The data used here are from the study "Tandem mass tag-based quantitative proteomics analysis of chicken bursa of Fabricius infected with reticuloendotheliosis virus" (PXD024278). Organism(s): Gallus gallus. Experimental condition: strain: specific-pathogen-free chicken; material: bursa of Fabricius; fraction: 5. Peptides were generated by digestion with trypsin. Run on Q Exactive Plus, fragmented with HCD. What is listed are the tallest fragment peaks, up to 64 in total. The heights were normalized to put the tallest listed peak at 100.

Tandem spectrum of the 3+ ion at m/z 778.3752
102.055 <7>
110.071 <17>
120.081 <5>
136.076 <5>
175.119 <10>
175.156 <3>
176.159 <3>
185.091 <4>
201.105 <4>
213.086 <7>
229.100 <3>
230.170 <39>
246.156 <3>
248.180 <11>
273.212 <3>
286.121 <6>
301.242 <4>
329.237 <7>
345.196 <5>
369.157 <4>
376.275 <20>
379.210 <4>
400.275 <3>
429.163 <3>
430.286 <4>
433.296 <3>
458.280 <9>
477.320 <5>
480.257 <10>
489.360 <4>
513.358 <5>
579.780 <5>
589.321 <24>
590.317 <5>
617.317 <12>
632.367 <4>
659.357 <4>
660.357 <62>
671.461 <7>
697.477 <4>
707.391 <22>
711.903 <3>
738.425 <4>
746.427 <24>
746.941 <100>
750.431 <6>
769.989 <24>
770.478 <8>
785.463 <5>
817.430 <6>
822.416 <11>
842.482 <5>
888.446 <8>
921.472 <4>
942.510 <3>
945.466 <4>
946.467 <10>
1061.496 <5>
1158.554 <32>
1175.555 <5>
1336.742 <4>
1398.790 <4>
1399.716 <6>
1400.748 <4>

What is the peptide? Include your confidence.
[+229.1629]-DLMAPMGTEPDESIHSFAR (99%)

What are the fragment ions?
102.06 = E immonium; 110.07 = H immonium; 120.08 = F immonium; 175.12 = y_1+; 230.17 = whole tag; 246.16 = y_2+; 286.12 = int. PMG; 345.20 = b_1+; 429.16 = int. PDES; 430.29 = a_2+; 458.28 = b_2+; 480.26 = y_4+; 579.78 = y_10++; 589.32 = b_3+; 617.32 = y_5+; 632.37 = a_4+; 660.36 = b_4+; 817.43 = y_7+; 888.45 = b_6+; 945.47 = b_7+; 946.47 = y_8+; 1061.50 = y_9+; 1158.55 = y_10+; 1175.56 = b_9+

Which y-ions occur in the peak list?
y1, y2, y4, y5, y7, y8, y9 and y10.

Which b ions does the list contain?
b1, b2, b3, b4, b6, b7 and b9.

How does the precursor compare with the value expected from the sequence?
With a calculated m/z of 778.3750, the error comes to +0.3 ppm.

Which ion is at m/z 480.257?
The annotation at m/z 480.257 is y_4+, which stands for the last 4 residues (SFAR), charge 1+.